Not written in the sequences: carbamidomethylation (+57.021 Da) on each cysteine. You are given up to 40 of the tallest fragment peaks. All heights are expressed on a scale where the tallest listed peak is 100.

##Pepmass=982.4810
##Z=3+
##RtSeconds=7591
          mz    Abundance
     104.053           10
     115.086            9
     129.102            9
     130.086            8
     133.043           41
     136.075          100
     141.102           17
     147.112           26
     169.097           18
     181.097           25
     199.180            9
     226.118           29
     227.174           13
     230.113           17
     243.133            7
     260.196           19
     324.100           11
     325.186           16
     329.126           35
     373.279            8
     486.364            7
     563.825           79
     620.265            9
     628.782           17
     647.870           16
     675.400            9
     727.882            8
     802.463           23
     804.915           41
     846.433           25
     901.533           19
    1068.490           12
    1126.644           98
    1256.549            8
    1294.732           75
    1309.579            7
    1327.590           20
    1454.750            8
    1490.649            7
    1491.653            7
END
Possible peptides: {"LLEGDGGPNTGGMGAYCPAPQVSNDLLLK as its M+1 isotope": "90%"}
Modified residues: only the fixed ones; Monoisotopic mass: 2943.4106 Da; Explained intensity: 84%; Source protein: Trifunctional purine biosynthetic protein adenosine-3 (GART, P22102); Precursor neutral mass: 2944.421 Da (M+1 peak)
Peak labels: 136.08 (imm(Y)), 1126.64 (y10), 563.83 (y10^2+), 1294.73 (y12), 133.04 (imm(C(cam))), 329.13 (int. CPA), 226.12 (int. PQ), 147.11 (y1), 802.46 (y7), 1327.59 (b15), 260.20 (y2), 901.53 (y8), 169.10 (int. PA), 141.10 (int. PA-CO), 647.87 (y12^2+), 325.19 (int. PQV), 227.17 (b2), 1068.49 (b12), 324.10 (int. YC), 104.05 (imm(M)), 199.18 (a2), 129.10 (y1-H2O), 727.88 (y13^2+), 1256.55 (b14), 373.28 (y3), 1454.75 (y13), 130.09 (y1-NH3), 1309.58 (b15-H2O), 1491.65 (b16 iso1), 243.13 (int. LE), 1490.65 (b16), 486.36 (y4)

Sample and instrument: Taxonomy: Homo sapiens. Recorded for this sample: method: strong cation exchange fractionation; extract: strong cation exchange peptide fraction; fraction: SCX fraction 3. The proteins had been digested by trypsin. The fragments were produced by HCD.